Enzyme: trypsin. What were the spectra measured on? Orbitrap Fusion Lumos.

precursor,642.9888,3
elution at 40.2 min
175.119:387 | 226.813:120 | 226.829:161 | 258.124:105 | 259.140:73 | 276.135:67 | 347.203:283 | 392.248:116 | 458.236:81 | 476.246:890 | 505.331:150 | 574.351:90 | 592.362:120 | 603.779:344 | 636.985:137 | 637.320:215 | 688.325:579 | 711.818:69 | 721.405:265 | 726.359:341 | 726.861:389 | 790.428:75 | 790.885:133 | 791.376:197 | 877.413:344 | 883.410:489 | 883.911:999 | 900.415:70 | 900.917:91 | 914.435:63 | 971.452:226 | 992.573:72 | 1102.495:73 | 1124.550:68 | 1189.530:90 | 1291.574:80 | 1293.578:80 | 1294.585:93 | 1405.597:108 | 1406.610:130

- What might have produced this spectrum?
  - (tmtpro)-SISESMGSRPDEATR (confidence 0.99)

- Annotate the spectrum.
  {"y(1)+": 175.12, "y(2)-NH3+": 259.14, "y(3)+": 347.20, "b(1)+": 392.25, "y(4)-H2O+": 458.24, "y(4)+": 476.25, "b(2)+": 505.33, "b(3)-H2O+": 574.35, "b(3)+": 592.36, "y(11)++": 603.78, "parent-H2O+++": 636.99, "parent-H2O+++ M+1": 637.32, "y(6)+": 688.33, "y(13)++": 711.82, "b(4)+": 721.41, "b(11)++": 726.36, "b(11)++ M+1": 726.86, "b(5)-H2O+": 790.43, "b(12)++": 790.89, "y(8)-NH3+": 914.44, "y(9)-NH3+": 971.45, "y(10)-NH3+": 1102.50, "y(11)-NH3+": 1189.53, "y(13)-NH3+": 1405.60, "y(13)-NH3+ M+1": 1406.61}

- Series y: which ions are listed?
  y1, y3, y4, y6, y11 and y13.

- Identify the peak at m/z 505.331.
  m/z 505.331 is labelled b(2)+, which refers to the first 2 residues (SI), charge 1+.

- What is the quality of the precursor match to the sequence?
  The mass error is +0.4 ppm, as the calculated m/z is 642.9885.

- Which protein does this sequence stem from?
  2-oxoglutarate/malate translocator (Bd1887, Q6MLW6), residues 163 to 177.